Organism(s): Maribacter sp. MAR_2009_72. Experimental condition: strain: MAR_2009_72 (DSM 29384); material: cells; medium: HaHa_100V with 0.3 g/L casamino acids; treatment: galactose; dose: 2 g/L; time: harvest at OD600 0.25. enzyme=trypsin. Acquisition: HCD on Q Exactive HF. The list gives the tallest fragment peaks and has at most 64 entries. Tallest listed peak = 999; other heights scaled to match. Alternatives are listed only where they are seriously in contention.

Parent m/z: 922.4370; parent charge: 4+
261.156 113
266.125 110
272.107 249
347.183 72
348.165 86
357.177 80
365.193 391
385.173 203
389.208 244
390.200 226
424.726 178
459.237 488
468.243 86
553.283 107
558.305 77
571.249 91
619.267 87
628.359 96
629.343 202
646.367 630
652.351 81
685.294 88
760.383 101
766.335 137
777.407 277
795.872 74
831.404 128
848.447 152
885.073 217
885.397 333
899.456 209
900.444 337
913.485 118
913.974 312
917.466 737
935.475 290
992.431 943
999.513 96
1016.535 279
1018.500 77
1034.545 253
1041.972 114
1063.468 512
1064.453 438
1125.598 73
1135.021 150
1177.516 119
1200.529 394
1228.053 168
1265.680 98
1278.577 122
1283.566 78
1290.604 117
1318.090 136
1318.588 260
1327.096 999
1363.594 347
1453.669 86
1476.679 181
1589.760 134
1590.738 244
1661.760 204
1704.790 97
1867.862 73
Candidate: QHVPLAMASVPTGEWNTYDIIYHAPEFNDEGGK
ID confidence: very high
Next best: none
Modifications: none
Theoretical neutral mass: 3685.7147 Da
Error: +1.1 ppm
Matched intensity: 76%
Fragment annotation: {"y3+": 261.156, "y4+": 390.200, "y6+": 619.267, "y7+": 766.335, "y9+": 992.431, "y10+": 1063.468, "y11+": 1200.529, "y12+": 1363.594, "y13+": 1476.679, "y14+": 1589.760, "y15+": 1704.790, "y16+": 1867.862, "y18++": 1041.972, "y19++": 1135.021, "y21++": 1228.053, "y22++": 1278.577, "y23++": 1327.096, "y23+++": 885.073, "y30++": 1661.760, "b2+": 266.125, "b3+": 365.193, "b6+": 646.367, "b7+": 777.407, "b7++": 389.208, "b8+": 848.447, "b8++": 424.726, "b9+": 935.475, "b9++": 468.243, "b10+": 1034.545, "y23-H2O++": 1318.090, "y23-NH3++": 1318.588, "b3-H2O+": 347.183, "b3-NH3+": 348.165, "b5-NH3+": 558.305, "b6-H2O+": 628.359, "b6-NH3+": 629.343, "b7-NH3+": 760.383, "b9-H2O+": 917.466, "b9-H2O++": 459.237, "b10-H2O+": 1016.535, "internal PTGE": 385.173, "internal PTGEW": 571.249, "internal PTGEWN": 685.294}